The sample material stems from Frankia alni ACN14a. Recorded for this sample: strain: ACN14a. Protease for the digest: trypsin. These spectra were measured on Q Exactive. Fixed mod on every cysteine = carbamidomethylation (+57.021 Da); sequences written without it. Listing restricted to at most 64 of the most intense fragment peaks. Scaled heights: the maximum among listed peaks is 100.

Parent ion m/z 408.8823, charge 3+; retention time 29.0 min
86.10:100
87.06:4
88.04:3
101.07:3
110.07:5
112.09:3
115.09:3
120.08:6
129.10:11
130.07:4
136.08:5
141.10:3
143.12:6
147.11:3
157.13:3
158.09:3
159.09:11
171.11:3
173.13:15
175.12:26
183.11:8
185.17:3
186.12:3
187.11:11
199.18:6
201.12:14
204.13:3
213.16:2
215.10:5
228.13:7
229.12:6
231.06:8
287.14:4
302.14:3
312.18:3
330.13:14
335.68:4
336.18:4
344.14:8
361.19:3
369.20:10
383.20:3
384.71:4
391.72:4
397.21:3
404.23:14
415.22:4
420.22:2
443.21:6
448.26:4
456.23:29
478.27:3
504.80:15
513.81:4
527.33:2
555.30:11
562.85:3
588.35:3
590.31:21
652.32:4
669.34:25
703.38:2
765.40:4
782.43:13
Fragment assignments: 175.12 y1 | 312.18 y2 | 369.20 y3 | 456.23 y4 | 555.30 y5 | 669.34 y6 | 782.43 y7 | 391.72 y7²⁺ | 229.12 b2 | 344.14 b3 | 443.21 b4 | 158.09 y1-NH3 | 765.40 y7-NH3 | 383.20 y7-NH3²⁺ | 201.12 a2 | 415.22 a4 | 185.17 int VI-CO | 187.11 int VS | 213.16 int VI | 215.10 int DV | 228.13 int IN | 231.06 int DD | 330.13 int DDV | 86.10 imm L/I | 87.06 imm N | 88.04 imm D | 110.07 imm H | 112.09 imm R-NH3
Ranked matches: {"IDDVINVSGHR": "99%"}
PTMs: none
Precursor mass error: -0.6 ppm
Share of listed intensity explained: 63%
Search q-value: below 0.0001
From protein: Acetate--CoA ligase (acs, Q0RDF8)
Location: 558-568
Taxon: Frankia alni
Order not fixed by the main ion series: I1-D2